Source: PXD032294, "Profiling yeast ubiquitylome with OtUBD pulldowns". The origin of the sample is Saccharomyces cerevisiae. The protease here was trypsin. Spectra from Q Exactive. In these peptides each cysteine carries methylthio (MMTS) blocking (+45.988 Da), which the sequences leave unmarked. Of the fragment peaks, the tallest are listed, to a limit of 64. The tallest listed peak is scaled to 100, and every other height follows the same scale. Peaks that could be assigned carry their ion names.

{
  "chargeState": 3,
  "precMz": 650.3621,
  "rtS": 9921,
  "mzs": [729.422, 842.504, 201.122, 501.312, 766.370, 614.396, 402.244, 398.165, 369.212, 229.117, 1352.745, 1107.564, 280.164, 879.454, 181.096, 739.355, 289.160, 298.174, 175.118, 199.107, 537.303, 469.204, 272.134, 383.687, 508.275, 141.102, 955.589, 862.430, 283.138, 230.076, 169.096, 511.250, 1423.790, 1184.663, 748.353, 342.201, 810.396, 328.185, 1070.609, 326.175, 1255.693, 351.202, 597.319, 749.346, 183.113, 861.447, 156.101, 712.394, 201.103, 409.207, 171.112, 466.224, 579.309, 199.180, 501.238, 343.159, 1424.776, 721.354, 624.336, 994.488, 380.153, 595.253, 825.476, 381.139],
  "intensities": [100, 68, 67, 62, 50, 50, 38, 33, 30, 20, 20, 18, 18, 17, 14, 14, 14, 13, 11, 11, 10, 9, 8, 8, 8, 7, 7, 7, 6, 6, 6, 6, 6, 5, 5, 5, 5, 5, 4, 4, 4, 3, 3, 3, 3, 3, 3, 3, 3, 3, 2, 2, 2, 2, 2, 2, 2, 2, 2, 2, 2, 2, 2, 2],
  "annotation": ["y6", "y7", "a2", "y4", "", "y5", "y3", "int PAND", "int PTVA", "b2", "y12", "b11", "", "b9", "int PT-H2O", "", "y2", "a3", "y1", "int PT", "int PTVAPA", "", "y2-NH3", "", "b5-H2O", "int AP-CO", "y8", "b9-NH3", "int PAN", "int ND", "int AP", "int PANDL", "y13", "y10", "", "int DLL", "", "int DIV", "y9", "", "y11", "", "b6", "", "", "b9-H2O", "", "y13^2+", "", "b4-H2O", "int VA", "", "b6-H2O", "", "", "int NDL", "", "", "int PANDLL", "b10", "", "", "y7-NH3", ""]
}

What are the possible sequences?
DIPTVAPANDLLDIVLNR (prob. 0.99)

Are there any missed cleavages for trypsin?
Count: 0.